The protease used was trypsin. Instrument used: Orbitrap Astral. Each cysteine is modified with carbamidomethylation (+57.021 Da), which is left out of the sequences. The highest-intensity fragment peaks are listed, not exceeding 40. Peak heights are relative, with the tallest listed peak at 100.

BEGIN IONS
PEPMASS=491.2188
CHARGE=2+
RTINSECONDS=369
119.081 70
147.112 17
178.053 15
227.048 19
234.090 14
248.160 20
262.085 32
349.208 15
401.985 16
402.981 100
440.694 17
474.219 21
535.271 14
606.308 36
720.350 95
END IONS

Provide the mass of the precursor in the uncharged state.
M = (m/z − 1.00728) × 2 = 980.423 Da.

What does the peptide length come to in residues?
Residue count: 9.

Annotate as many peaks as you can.
ion	m/z
y1+	147.112
y2+	248.160
y3+	349.208
y5+	535.271
y6+	606.308
y7+	720.350
y8++	440.694
b2+	262.085
a2+	234.090

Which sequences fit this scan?
  TCNADATTK (firm, 99%)

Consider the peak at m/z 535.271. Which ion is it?
For m/z 535.271, the assignment is y5+: the last 5 residues (DATTK), charge 1+.

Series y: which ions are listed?
y1, y2, y3, y5, y6, y7 and y8.